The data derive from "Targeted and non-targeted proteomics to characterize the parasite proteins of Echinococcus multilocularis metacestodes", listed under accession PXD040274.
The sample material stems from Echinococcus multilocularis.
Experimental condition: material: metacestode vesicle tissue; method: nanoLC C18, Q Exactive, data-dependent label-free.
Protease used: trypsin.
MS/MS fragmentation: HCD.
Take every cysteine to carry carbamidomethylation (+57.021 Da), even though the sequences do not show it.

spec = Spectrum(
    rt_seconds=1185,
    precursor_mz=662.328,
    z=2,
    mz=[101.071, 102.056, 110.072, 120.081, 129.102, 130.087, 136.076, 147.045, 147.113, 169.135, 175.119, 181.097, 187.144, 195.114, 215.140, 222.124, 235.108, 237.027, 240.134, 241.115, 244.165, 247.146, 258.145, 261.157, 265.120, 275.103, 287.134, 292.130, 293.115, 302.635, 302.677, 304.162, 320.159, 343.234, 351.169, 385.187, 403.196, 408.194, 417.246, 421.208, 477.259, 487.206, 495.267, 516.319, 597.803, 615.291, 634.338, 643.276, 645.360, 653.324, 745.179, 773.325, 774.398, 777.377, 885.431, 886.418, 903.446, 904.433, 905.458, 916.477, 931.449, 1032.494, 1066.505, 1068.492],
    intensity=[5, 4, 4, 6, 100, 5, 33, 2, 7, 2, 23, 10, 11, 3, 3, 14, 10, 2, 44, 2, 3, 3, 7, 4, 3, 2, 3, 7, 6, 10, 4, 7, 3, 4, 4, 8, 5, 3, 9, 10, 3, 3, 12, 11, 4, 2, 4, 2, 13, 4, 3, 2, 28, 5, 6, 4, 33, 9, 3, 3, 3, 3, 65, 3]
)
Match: EKYEEEVIER (confident)
PTMs: none | Chemical formula: C57H90N14O22 | Matched intensity: 53% | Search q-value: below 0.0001 | Source protein: STE20 serine:threonine protein kinase (EmuJ_001193000, A0A068Y0R9) | Observed mass: 1322.641 Da | Order not shown by the fragments: none
Matched peaks: [(1066.505, "y_8"), (240.134, "b_2-H2O"), (903.446, "y_7"), (136.076, "imm. Y"), (774.398, "y_6"), (175.119, "y_1"), (645.360, "y_5"), (516.319, "y_4"), (421.208, "b_3"), (417.246, "y_3"), (304.162, "y_2"), (258.145, "b_2"), (885.431, "y_7-H2O"), (293.115, "int(YE)"), (403.196, "b_3-H2O"), (102.056, "a_1"), (597.803, "y_9 2+"), (653.324, "precursor-H2O 2+"), (886.418, "y_7-NH3"), (265.120, "int(YE-CO)"), (287.134, "y_2-NH3"), (487.206, "int(EEEV)"), (241.115, "b_2-NH3"), (275.103, "int(YE-H2O)")]